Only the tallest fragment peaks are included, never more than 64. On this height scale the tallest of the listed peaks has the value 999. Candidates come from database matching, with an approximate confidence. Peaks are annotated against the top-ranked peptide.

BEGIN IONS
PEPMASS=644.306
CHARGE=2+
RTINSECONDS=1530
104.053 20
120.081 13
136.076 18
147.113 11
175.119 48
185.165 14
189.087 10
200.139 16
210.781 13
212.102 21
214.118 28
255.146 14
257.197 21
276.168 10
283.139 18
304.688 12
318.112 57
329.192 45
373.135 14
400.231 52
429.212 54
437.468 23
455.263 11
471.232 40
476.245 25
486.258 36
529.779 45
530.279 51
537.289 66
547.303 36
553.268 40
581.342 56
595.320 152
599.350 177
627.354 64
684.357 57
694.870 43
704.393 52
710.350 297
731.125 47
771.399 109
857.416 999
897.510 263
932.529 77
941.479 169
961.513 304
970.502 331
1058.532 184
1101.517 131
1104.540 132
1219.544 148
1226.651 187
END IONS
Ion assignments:
175.119,y1
595.320,y4
710.350,y5
857.416,y6
429.212,y6^2
970.502,y7
318.112,b3
104.053,imm M
120.081,imm F
136.076,imm Y
Proposed sequence: ADMIFDEYKR
Confidence: 0.99
Other possibilities: none
PTMs: none; Chemical formula: C57H86N14O18S; Protein: Uncharacterized protein (CHLRE_07g340200v5, A8ITK6); Residues: 289-298; Organism: Chlamydomonas reinhardtii; Residues the ladder does not order: A1-M3, E7-K9

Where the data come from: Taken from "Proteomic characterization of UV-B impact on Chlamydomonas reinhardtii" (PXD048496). Species of origin: Chlamydomonas reinhardtii. Sample conditions: material: cells, membrane-enriched pellet; treatment: control (UV-B blocked); time: 16 h; medium: High Salt Medium. The digest was prepared with trypsin. Which instrument? Q Exactive HF.